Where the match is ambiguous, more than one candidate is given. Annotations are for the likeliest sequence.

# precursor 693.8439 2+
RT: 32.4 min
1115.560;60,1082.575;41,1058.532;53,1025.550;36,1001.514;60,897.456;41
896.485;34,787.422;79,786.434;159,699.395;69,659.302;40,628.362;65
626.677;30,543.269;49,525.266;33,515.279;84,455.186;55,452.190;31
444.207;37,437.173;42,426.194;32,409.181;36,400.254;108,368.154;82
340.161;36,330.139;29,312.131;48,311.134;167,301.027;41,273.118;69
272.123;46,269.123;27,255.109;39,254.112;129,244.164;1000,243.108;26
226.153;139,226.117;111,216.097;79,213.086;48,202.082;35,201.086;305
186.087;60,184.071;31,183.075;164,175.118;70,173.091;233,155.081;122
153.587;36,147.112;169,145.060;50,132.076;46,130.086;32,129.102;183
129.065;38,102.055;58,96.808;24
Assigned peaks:
y2+: 244.16
b2+: 201.09
a2+: 173.09
y1-H2O+: 129.10
y1+: 147.11
b4-H2O+: 311.13
b2-H2O+: 183.08
y8+: 786.43
y2-H2O+: 226.15
b3-H2O+: 254.11
y4+: 400.25
y5+: 515.28
b5-H2O+: 368.15
int(SQ): 216.10
int(GSQ): 273.12
y7+: 699.40
y6+: 628.36
y12+: 1115.56
y10+: 1001.51
int(AGG): 186.09
a1+: 102.06
b6-H2O+: 455.19
y11+: 1058.53
int(GS): 145.06
b3+: 272.12
y9-NH3+: 897.46
int(GSQ-H2O): 255.11
int(AG): 129.07
int(GGS): 202.08
y9-H2O+: 896.49
y1-NH3+: 130.09
int(GGS-H2O): 184.07
int(GGSQ): 330.14
Ranking:
1. EAAGGSQSALDGVPK (99%)
PTMs: none | Monoisotopic mass: 1385.6787 Da | Mass error: -3.9 ppm | Cleavages seen: 11 of 14 | Species: Nitrospira moscoviensis | Observed mass: 1385.673 Da | Order not fixed by the main ion series: E1-A2, S6-Q7, G12-V13

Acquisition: The material is from Nitrospira moscoviensis. The sample: run type: fraction series; strain: M-1; genome: NZ_CP011801.1; material: cells; medium: NOB mineral salts medium with nitrite; setting: membrane bioreactor, steady state; extract: soluble protein fraction, high pH reversed-phase fractionated; fraction: high pH fraction 2. The digesting enzyme was trypsin. Acquisition instrument: Q Exactive.